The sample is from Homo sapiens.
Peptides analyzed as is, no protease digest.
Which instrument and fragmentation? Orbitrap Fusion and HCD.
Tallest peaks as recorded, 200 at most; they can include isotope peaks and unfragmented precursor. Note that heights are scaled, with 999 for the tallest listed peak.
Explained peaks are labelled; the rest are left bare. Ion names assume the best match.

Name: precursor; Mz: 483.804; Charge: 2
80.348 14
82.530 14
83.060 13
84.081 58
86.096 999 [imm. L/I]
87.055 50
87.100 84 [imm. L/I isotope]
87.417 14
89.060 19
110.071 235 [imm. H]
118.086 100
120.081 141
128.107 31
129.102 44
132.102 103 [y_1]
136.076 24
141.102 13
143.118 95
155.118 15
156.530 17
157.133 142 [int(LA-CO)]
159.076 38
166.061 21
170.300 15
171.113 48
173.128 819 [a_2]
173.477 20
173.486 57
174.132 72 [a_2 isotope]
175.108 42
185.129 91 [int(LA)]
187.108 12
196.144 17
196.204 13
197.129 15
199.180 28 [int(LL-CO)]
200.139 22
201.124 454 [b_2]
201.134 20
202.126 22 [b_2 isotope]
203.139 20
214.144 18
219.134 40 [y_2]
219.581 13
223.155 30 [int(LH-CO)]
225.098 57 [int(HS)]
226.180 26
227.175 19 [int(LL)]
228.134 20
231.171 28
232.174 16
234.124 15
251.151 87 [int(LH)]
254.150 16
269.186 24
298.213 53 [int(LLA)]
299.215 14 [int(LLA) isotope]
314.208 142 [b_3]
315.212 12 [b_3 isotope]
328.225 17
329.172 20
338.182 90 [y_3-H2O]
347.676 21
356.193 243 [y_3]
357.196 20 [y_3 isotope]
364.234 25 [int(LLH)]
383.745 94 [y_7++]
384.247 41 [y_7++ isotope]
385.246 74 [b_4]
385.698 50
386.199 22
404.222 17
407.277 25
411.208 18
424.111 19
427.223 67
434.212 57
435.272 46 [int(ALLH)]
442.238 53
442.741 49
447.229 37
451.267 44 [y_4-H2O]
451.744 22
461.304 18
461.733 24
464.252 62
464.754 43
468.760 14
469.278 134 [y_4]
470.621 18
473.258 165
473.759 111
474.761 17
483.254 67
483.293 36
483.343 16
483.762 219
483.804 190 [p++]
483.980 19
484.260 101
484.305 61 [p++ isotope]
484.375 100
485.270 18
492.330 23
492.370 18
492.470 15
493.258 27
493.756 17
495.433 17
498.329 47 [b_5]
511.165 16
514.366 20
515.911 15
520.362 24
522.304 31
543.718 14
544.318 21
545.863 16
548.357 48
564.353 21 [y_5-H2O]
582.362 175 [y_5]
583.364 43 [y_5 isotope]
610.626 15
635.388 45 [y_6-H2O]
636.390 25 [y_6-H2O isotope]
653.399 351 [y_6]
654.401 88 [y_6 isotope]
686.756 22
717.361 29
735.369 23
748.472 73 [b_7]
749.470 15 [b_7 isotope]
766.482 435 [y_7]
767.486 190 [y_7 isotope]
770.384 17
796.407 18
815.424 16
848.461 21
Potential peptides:
1. SLLALLHSL - near certain, 99%
Formula: C45H79N11O12
Theoretical neutral mass: 965.5910 Da
Matched intensity: 65%
Backbone bonds with an ion: 7 of 8
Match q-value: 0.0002
Species: Homo sapiens
Neutral mass: 965.593 Da
Order taken from the database: S1-L2